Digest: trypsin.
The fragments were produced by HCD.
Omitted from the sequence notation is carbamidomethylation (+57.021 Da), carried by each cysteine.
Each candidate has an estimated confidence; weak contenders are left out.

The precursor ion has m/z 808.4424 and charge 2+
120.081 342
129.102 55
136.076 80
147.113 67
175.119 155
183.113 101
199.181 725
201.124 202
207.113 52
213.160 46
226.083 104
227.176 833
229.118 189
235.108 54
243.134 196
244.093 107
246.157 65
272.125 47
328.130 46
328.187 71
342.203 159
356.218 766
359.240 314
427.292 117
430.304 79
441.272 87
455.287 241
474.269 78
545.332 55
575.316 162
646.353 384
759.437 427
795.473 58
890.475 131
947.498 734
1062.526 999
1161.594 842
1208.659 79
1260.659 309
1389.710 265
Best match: LLEVVDGMLATDIAR
Probability correct: 0.99
Not ruled out: n/a
Formula: C70H122N18O23S
Matched intensity: 87%
Bond coverage: 13 of 14
Neutral mass: 1614.870 Da
Order not fixed by the main ion series: none
Peak labels: 175.119 y1, 246.157 y2, 359.240 y3, 474.269 y4, 575.316 y5, 646.353 y6, 759.437 y7, 890.475 y8, 947.498 y9, 1062.526 y10, 1161.594 y11, 1260.659 y12, 1389.710 y13, 227.176 b2, 356.218 b3, 455.287 b4, 199.181 a2, 427.292 a4, 201.124 int(EV-CO), 229.118 int(EV), 243.134 int(LE), 272.125 int(VDG), 328.187 int(EVV), 342.203 int(LEV), 441.272 int(LEVV)